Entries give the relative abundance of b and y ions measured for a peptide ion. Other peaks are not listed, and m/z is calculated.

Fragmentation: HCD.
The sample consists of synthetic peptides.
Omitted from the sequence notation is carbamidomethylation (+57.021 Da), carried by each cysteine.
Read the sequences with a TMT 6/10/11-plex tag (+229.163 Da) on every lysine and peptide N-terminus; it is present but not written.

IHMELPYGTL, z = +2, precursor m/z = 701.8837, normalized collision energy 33
[
132.102=0.05 [y1]
233.150=0.12 [y2]
290.171=0.03 [y3]
343.254=0.10 [b1]
427.244=0.96 [b5 2+]
453.234=0.02 [y4]
475.770=0.36 [b6 2+]
480.313=0.20 [b2]
550.287=0.38 [y5]
557.302=0.07 [b7 2+]
585.813=0.09 [b8 2+]
611.354=0.12 [b3]
636.336=0.03 [b9 2+]
663.371=0.04 [y6]
740.396=0.68 [b4]
853.480=1.00 [b5]
950.533=0.02 [b6]
1113.596=0.07 [b7]
1170.618=0.04 [b8]
]

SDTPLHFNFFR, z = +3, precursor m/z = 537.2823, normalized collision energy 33
[
175.119=0.11 [y1]
317.202=0.01 [b1]
322.187=0.03 [y2]
432.229=0.39 [b2]
434.217=0.75 [y6 2+]
440.740=0.39 [b6 2+]
469.256=0.09 [y3]
490.759=0.02 [y7 2+]
514.274=0.08 [b7 2+]
533.277=0.69 [b3]
539.285=0.09 [y8 2+]
571.296=0.11 [b8 2+]
583.299=0.40 [y4]
589.809=0.21 [y9 2+]
630.330=0.03 [b4]
644.830=0.08 [b9 2+]
718.364=0.02 [b10 2+]
730.367=1.00 [y5]
743.414=0.93 [b5]
867.426=0.37 [y6]
880.473=0.02 [b6]
980.510=0.07 [y7]
1077.563=0.02 [y8]
]

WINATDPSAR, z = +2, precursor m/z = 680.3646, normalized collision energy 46
[
175.119=0.55 [y1]
246.156=0.06 [y2]
333.188=0.03 [y3]
416.250=0.35 [b1]
430.241=1.00 [y4]
529.334=0.12 [b2]
643.377=0.15 [b3]
714.414=0.04 [b4]
815.461=0.02 [b5]
930.488=0.04 [b6]
]

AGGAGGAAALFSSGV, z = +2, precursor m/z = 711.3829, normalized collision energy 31
[
118.086=0.04 [y1]
175.108=0.12 [y2]
262.140=0.12 [y3]
349.172=0.11 [y4]
486.287=0.03 [b4]
496.240=0.08 [y5]
543.309=0.01 [b5]
600.330=0.05 [b6]
609.324=0.03 [y6]
671.367=0.19 [b7]
742.405=0.31 [b8]
813.442=1.00 [b9]
926.526=0.61 [b10]
1073.594=0.19 [b11]
1160.626=0.05 [b12]
]

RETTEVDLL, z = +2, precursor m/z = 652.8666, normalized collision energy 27
[
132.102=0.02 [y1]
245.186=0.04 [y2]
423.730=0.06 [b5 2+]
473.264=0.05 [b6 2+]
515.314=0.01 [b2]
530.777=1.00 [b7 2+]
587.319=0.46 [b8 2+]
846.452=0.01 [b5]
945.520=0.02 [b6]
1060.547=0.04 [b7]
1173.631=0.01 [b8]
]

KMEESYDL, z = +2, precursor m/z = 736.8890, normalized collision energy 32
[
132.102=0.02 [y1]
247.129=0.06 [y2]
488.781=0.30 [b4 2+]
532.297=0.37 [b5 2+]
587.428=0.05 [b1]
613.828=0.16 [b6 2+]
671.342=1.00 [b7 2+]
718.469=0.01 [b2]
847.511=0.02 [b3]
976.554=0.03 [b4]
1063.586=0.03 [b5]
]

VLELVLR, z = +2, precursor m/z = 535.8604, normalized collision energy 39
[
175.119=1.00 [y1]
288.203=0.07 [y2]
329.239=0.32 [b1]
387.271=0.04 [y3]
442.323=0.16 [b2]
500.355=0.30 [y4]
571.365=0.68 [b3]
629.398=0.09 [y5]
684.449=0.73 [b4]
742.482=0.27 [y6]
783.518=0.48 [b5]
896.602=0.12 [b6]
]

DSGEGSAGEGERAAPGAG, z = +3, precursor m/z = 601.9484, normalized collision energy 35
[
147.076=0.08 [y2]
204.098=0.07 [y3]
301.151=0.64 [y4]
345.197=0.12 [b1]
372.188=0.03 [y5]
432.229=0.03 [b2]
489.251=0.08 [b3]
599.326=0.03 [y7]
618.293=0.16 [b4]
675.315=0.13 [b5]
681.310=0.25 [b12 2+]
716.829=0.32 [b13 2+]
728.369=0.04 [y8]
752.347=1.00 [b14 2+]
762.347=0.19 [b6]
785.390=0.21 [y9]
829.384=0.59 [b16 2+]
833.384=0.10 [b7]
890.405=0.07 [b8]
914.433=0.05 [y10]
971.454=0.19 [y11]
1019.448=0.05 [b9]
1042.491=0.03 [y12]
]

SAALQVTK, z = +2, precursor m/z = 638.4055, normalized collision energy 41
[
317.202=0.41 [b1]
376.276=0.62 [y1]
388.239=0.54 [b2]
459.276=0.99 [b3]
477.323=0.69 [y2]
572.361=0.59 [b4]
576.392=0.45 [y3]
700.419=1.00 [b5]
704.450=0.38 [y4]
799.488=0.39 [b6]
817.534=0.27 [y5]
888.572=0.20 [y6]
900.535=0.06 [b7]
959.609=0.16 [y7]
]